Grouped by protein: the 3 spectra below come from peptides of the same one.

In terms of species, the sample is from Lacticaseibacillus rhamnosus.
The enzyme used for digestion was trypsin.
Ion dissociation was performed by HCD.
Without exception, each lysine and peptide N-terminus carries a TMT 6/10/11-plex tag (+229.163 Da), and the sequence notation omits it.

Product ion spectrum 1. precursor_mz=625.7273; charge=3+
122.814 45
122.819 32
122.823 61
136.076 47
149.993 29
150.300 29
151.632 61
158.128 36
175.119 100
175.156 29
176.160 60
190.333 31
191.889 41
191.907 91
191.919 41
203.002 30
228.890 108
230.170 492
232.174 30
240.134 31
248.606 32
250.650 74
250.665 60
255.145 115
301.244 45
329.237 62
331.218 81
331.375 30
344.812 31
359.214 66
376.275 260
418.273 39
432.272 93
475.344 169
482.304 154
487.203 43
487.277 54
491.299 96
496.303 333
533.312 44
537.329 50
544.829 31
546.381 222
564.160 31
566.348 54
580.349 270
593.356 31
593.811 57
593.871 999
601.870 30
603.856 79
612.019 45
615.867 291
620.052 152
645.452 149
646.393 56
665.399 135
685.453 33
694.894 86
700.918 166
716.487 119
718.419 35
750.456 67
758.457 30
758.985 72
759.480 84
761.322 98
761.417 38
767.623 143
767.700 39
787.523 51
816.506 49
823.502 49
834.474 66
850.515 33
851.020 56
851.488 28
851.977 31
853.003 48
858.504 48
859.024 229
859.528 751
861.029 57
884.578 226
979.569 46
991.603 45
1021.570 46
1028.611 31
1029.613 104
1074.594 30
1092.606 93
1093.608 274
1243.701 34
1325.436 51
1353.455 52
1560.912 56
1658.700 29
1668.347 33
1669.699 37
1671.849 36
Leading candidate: EFKQPAAVAVK [99%]
Annotated peaks:
  230.170 intact tag
  240.134 internal-PAA
  331.218 a_1
  359.214 b_1
  376.275 y_1
  432.272 b_3^2
  475.344 y_2
  496.303 b_4^2
  544.829 b_5^2
  546.381 y_3
  580.349 b_6^2
  615.867 b_7^2
  620.052 prec-NH3^3
  645.452 y_4
  665.399 b_8^2
  685.453 y_9^2
  700.918 b_9^2
  716.487 y_5
  750.456 b_10^2
  758.985 y_10^2
  759.480 y_10^2+i
  787.523 y_6
  884.578 y_7
  991.603 b_4

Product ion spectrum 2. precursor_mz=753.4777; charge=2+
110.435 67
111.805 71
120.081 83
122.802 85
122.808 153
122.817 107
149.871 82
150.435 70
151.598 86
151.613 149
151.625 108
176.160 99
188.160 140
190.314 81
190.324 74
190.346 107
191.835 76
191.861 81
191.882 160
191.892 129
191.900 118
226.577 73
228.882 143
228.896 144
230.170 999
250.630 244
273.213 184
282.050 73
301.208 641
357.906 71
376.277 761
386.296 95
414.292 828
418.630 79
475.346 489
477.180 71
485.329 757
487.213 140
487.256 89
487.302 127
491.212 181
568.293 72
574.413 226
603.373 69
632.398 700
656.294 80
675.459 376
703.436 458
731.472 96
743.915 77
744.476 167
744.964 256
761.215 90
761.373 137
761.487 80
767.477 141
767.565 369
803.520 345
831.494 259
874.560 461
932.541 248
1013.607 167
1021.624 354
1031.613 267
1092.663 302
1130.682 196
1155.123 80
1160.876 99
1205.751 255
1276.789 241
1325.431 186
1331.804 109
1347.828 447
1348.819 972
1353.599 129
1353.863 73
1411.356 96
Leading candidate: ALAFAQTVVK [99%]
Annotated peaks:
  120.081 imm. F
  230.170 intact tag
  273.213 a_1
  301.208 b_1
  376.277 y_1
  386.296 a_2
  414.292 b_2
  475.346 y_2
  485.329 b_3
  574.413 y_3
  603.373 y_9^2
  632.398 b_4
  675.459 y_4
  703.436 b_5
  744.476 prec-H2O^2
  744.964 prec-NH3^2
  803.520 y_5
  831.494 b_6
  874.560 y_6
  932.541 b_7
  1013.607 b_8-H2O
  1021.624 y_7
  1031.613 b_8
  1092.663 y_8
  1130.682 b_9
  1205.751 y_9

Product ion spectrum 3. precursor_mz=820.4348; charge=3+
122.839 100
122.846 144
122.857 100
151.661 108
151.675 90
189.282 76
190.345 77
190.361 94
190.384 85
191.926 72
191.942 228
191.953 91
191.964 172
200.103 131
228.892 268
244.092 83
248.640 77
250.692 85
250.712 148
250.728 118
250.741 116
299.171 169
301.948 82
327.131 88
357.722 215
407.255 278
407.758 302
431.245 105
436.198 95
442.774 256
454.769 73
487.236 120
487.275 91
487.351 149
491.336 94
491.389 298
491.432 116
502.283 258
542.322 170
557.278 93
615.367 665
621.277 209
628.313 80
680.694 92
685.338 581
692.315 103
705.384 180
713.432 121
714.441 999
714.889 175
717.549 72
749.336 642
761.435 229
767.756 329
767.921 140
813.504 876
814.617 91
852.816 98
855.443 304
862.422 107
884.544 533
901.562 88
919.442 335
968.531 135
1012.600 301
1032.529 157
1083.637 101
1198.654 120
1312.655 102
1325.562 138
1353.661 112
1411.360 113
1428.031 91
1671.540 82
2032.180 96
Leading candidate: SNAIVVAQADQTLGIGAGQM[+15.9949]NR [99%]
Annotated peaks:
  299.171 internal-NAI
  431.245 b_2
  436.198 y_3
  502.283 b_3
  557.278 y_5-CH4SO
  615.367 b_4
  621.277 y_5
  628.313 y_6-CH4SO
  685.338 y_7-CH4SO
  692.315 y_6
  714.441 b_5
  749.336 y_7
  813.504 b_6
  855.443 y_9-CH4SO
  862.422 y_8
  884.544 b_7
  919.442 y_9
  968.531 y_10-CH4SO
  1012.600 b_8
  1032.529 y_10
  1083.637 b_9
  1198.654 b_10
  1312.655 y_13-CH4SO

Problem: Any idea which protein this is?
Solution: Bifunctional purine biosynthesis protein PurH (purH, A0A0M2G5V7).

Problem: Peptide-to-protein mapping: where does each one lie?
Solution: EFKQPAAVAVK (256-266), ALAFAQTVVK (395-404), SNAIVVAQADQTLGIGAGQMNR (408-429).

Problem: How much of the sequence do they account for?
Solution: Of 507 residues, they cover 43 (8%).